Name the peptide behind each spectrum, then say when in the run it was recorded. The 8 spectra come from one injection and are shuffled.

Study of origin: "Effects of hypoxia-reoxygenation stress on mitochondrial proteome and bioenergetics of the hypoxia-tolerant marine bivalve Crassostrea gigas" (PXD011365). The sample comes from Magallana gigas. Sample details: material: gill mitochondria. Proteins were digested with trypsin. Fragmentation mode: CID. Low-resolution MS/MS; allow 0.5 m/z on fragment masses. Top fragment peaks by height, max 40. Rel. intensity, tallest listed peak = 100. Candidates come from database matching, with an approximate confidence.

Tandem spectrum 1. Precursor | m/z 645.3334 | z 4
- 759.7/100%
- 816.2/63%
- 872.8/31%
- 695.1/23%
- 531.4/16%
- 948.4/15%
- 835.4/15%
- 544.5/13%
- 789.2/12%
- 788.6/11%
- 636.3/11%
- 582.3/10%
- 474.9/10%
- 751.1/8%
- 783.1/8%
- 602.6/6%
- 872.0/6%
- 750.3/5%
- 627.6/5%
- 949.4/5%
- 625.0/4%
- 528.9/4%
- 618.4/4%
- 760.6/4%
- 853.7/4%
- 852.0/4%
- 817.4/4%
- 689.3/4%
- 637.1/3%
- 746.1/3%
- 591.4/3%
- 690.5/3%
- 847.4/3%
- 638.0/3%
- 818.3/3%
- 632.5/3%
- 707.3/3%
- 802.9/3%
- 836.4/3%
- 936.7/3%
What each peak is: 474.9 b8(2+), 531.4 b9(2+), 544.5 y14(3+), 582.3 y15(3+), 636.3 b5, 689.3 b6-H2O, 695.1 y12(2+), 707.3 b6, 759.7 y13(2+), 816.2 y14(2+), 835.4 b7, 836.4 b7 iso1, 872.8 y15(2+), 936.7 y16(2+), 948.4 b8, 949.4 b8 iso1
Possible sequences:
1. TIEYEAQLIENAM(ox)PELQSNIKK - 99%
Eluted at 61.7 min

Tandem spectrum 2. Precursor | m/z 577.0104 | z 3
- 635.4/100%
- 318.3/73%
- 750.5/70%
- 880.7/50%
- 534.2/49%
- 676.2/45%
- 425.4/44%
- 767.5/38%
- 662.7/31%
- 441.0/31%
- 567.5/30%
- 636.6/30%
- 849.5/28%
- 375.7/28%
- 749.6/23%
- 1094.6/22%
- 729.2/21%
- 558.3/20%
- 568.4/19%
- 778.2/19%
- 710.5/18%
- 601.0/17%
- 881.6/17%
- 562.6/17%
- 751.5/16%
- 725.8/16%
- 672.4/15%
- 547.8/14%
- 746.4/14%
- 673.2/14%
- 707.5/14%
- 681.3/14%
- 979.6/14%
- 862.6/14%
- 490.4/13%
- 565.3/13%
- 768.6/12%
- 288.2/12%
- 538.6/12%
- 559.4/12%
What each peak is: 288.2 y2, 318.3 y5(2+), 425.4 y3 or y7(2+), 441.0 b8(2+), 490.4 b9(2+), 534.2 y14(3+), 547.8 b10(2+), 635.4 y5, 636.6 y5 iso1, 710.5 b6, 750.5 y6, 751.5 y6 iso1, 767.5 b7, 768.6 b7 iso1, 778.2 b14(2+), 849.5 y7, 880.7 b8, 881.6 b8 iso1, 979.6 b9, 1094.6 b10
Possible sequences:
1. EIRPTLGIVDPLHLR - 99%
Eluted at 61.6 min

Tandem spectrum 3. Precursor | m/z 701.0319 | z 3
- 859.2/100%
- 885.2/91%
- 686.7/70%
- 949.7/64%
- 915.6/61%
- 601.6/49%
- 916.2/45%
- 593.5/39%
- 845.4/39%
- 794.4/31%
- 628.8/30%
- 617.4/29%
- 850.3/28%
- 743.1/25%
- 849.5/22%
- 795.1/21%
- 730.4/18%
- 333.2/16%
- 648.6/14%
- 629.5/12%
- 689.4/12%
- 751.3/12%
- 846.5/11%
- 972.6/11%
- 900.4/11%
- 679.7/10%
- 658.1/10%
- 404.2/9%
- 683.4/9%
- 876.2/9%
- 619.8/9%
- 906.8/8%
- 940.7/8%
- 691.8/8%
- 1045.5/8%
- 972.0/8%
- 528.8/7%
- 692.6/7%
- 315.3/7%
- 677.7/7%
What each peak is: 315.3 y3-H2O, 333.2 y3, 404.2 y4, 528.8 b10(2+), 593.5 b11(2+), 601.6 y11(2+), 617.4 y6, 619.8 b12-H2O(2+), 628.8 b12(2+), 648.6 y18(3+), 658.1 y12(2+), 686.7 y13(2+) or b13(2+), 730.4 y7, 743.1 b14(2+), 751.3 y14(2+), 794.4 y15(2+), 845.4 y8, 846.5 y8 iso1, 849.5 b16(2+), 859.2 y16(2+), 876.2 b17-H2O(2+), 885.2 b17(2+), 900.4 b9, 915.6 y17(2+), 940.7 b18-H2O(2+), 949.7 b18(2+), 972.0 y18(2+), 1045.5 y10
Possible sequences:
1. ASILESEGIREADINVAEGK - 99%
Eluted at 54.6 min

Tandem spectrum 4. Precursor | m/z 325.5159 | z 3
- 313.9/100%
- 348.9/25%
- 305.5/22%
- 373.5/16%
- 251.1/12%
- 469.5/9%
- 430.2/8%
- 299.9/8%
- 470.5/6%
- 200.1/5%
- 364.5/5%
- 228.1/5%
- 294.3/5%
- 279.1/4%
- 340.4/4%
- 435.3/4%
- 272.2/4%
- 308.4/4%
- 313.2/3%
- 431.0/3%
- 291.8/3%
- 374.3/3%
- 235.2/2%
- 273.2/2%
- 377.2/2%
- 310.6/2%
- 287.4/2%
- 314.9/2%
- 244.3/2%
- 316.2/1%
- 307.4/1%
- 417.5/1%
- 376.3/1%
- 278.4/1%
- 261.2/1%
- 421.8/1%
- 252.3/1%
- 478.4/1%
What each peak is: 235.2 y4(2+), 251.1 a2, 279.1 b2, 291.8 y5(2+), 348.9 y6(2+), 469.5 y4
Possible sequences:
1. DYNLPKPK - 98%
Eluted at 26.3 min

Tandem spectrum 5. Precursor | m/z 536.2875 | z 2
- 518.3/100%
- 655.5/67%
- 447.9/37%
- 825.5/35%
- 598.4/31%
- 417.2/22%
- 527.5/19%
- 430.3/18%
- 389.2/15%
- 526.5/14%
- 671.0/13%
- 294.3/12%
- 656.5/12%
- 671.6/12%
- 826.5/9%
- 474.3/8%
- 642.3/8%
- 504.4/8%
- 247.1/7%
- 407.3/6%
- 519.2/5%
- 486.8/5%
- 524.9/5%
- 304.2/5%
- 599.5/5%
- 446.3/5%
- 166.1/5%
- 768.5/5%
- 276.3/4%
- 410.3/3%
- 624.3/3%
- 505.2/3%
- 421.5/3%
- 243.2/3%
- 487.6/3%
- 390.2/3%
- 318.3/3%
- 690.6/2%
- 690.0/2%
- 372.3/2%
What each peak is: 247.1 b2, 276.3 a3, 304.2 b3, 389.2 a4, 417.2 b4, 430.3 y4, 446.3 a5, 474.3 b5, 486.8 y10(2+), 527.5 parent-H2O(2+), 598.4 y6, 599.5 y6 iso1, 624.3 b7-H2O, 642.3 b7, 655.5 y7, 656.5 y7 iso1, 768.5 y8, 825.5 y9, 826.5 y9 iso1
Possible sequences:
1. VM(ox)GIGPAPASR - 99%
Eluted at 19.9 min

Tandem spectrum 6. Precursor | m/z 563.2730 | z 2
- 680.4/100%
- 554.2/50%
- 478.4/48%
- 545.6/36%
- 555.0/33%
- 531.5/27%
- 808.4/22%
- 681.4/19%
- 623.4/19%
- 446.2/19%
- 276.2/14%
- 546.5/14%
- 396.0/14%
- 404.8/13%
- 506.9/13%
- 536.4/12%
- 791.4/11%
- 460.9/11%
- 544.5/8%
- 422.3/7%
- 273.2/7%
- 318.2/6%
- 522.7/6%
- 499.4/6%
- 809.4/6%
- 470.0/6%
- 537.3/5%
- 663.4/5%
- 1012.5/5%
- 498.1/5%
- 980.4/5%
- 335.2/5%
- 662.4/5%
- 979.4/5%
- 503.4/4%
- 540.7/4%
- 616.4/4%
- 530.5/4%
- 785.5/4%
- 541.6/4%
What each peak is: 318.2 b3, 396.0 y7-H2O(2+), 404.8 y7(2+), 422.3 y3, 446.2 b4, 478.4 y8(2+), 503.4 b5, 506.9 y9(2+), 536.4 y4, 537.3 y4 iso1, 554.2 parent-H2O(2+), 623.4 y5, 662.4 y6-H2O, 663.4 y6-NH3, 680.4 y6, 681.4 y6 iso1, 791.4 y7-NH3, 808.4 y7, 809.4 y7 iso1, 979.4 b9, 1012.5 y9
Possible sequences:
1. LGFQGSNM(ox)QK - 99%
Eluted at 15.5 min

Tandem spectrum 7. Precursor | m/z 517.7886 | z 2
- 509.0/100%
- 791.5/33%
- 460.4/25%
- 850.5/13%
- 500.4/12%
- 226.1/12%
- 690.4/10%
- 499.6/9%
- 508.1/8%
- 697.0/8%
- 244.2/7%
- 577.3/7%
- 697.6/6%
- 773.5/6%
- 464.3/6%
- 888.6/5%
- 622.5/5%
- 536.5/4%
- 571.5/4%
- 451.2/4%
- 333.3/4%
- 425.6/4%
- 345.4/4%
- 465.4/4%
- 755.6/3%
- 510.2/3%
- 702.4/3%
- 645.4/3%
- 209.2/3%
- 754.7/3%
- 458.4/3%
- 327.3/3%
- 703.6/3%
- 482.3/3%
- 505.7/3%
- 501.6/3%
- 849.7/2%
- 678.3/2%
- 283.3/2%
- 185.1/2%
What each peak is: 226.1 b2-H2O, 244.2 b2, 327.3 b3-H2O, 333.3 y2, 345.4 b3, 458.4 b4, 460.4 y7(2+), 464.3 y3, 509.0 parent-H2O(2+), 571.5 b5, 577.3 y4, 690.4 y5, 702.4 b6, 773.5 y6-H2O, 791.5 y6, 888.6 b7
Possible sequences:
1. DKTLIMWK - 99%
Eluted at 45.0 min

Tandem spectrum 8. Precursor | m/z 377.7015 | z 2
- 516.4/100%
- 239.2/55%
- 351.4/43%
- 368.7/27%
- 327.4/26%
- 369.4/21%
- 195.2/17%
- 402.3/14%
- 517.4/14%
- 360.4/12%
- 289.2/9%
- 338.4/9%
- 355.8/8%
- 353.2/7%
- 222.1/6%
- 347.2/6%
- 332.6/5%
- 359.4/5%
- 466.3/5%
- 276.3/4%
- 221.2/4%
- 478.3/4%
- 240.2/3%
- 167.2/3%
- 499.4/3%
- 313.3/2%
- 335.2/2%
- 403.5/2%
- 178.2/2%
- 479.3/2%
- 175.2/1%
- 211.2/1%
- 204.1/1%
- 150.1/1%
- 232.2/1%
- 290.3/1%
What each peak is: 221.2 b2-H2O, 222.1 b2-NH3, 232.2 y2, 239.2 b2, 289.2 y3, 327.4 y6(2+), 353.2 b3, 368.7 parent-H2O(2+), 402.3 y4, 403.5 y4 iso1, 466.3 b4, 499.4 y5-NH3, 516.4 y5, 517.4 y5 iso1
Possible sequences:
1. THNLGGR - 99%
Eluted at 3.1 min